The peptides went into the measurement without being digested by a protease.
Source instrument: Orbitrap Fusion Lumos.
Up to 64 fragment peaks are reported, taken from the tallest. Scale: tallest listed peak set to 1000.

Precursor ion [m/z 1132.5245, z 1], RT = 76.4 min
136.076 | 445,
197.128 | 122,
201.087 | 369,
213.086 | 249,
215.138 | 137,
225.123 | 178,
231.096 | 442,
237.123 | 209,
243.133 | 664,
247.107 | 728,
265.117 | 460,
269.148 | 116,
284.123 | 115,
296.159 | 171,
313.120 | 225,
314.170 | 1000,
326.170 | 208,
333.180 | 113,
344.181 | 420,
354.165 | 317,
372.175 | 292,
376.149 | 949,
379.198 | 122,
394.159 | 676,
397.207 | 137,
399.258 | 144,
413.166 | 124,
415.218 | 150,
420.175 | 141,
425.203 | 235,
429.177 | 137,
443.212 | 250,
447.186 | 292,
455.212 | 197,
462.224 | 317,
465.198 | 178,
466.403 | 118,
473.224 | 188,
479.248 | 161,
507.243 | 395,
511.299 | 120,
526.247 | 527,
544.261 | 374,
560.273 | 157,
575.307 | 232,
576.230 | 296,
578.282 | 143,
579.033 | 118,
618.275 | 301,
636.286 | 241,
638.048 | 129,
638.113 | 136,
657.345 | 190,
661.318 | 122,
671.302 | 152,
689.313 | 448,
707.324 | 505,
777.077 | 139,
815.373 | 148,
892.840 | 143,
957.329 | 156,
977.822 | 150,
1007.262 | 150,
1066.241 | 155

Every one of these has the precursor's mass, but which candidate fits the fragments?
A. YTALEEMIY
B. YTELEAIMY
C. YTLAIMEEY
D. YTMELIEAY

Answer: B
Matched b and y ions: 3 for A, 6 for B, 1 for C and 1 for D.

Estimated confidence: confident, 99%
Interpreted peaks: 136.076 -> immonium Y, 237.123 -> a2, 265.117 -> b2, 296.159 -> int LEA-H2O, 313.120 -> y2, 314.170 -> int LEA, 326.170 -> int TEL-H2O, 344.181 -> int TEL, 354.165 -> int ELE-H2O, 372.175 -> int ELE, 394.159 -> b3, 443.212 -> int ELEA, 473.224 -> int TELE, 479.248 -> a4, 507.243 -> b4, 618.275 -> b5-H2O, 636.286 -> b5, 689.313 -> b6-H2O, 707.324 -> b6